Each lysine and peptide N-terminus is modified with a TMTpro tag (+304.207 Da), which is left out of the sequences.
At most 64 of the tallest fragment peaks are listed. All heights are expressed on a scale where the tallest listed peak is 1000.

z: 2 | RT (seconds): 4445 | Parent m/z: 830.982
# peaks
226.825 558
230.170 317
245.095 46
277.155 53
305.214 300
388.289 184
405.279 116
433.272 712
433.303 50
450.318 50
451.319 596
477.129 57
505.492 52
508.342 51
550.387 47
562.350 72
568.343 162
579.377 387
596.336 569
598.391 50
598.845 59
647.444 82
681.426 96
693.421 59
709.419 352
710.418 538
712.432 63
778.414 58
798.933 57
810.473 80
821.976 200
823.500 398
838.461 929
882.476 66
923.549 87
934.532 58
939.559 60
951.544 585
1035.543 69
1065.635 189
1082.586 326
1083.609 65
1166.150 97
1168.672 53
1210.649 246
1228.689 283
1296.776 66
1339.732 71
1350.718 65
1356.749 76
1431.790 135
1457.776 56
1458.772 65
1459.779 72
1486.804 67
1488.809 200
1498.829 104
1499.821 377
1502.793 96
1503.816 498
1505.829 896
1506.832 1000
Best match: QYLELMQK (0.99)
Modifications: only the fixed ones
Formula: C63[13C]14H127N13[15N]4O20S
Theoretical neutral mass: 1659.9515 Da
Matched intensity: 54%
Measured neutral mass: 1659.949 Da
Marked peaks:
YL internal	277.16
tag ion	305.21
a1	405.28
b1	433.27
y1	451.32
y2-NH3	562.35
a2	568.34
y2	579.38
b2	596.34
a3	681.43
b3	709.42
y3	710.42
precursor-H2O++	821.98
y4	823.50
b4	838.46
a5	923.55
b5	951.54
y6	1065.64
b6	1082.59
b7	1210.65
y7	1228.69

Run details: Digestion of the proteins employed trypsin. Acquisition instrument: Orbitrap Fusion Lumos.